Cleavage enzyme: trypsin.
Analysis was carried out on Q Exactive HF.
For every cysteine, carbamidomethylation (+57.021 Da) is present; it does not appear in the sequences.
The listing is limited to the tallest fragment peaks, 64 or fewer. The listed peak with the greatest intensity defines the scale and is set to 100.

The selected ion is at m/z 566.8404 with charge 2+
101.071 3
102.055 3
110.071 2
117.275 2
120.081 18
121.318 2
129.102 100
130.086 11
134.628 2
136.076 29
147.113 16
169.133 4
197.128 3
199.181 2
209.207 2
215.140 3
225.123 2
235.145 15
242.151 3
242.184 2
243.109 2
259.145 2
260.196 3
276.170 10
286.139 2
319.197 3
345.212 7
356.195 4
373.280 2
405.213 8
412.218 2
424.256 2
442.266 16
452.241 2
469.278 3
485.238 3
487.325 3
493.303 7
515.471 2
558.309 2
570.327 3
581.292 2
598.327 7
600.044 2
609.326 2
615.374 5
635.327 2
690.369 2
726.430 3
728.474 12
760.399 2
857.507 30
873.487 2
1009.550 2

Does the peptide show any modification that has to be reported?
No, none.

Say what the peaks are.
ion	m/z
y1 +K	147.113
y2 +I	260.196
y3 +L	373.280
y4 +N	487.325
y5 +Q	615.374
y6 +I	728.474
y7 +E	857.507
y8^2 +K	493.303
b2 +FK	276.170
b3 +E	405.213
b6 +IQN	760.399
b7 +L	873.487
y1-18	129.102
y1-17	130.086
y2-18	242.184
b2-17	259.145
internal IQN	356.195
internal IQNL	469.278
internal EIQN	485.238
imm(Q)	101.071
imm(E)	102.055
imm(F)	120.081

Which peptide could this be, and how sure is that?
* FKEIQNLIK [0.99]

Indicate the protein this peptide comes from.
Isochorismatase domain-containing protein 1 (ISOC1, Q96CN7), residues 278 to 286.

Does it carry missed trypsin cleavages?
1 in total, after K2.

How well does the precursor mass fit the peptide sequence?
Calculated m/z 566.8399 implies an error of +0.9 ppm.

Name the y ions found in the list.
y1, y2, y3, y4, y5, y6, y7 and y8.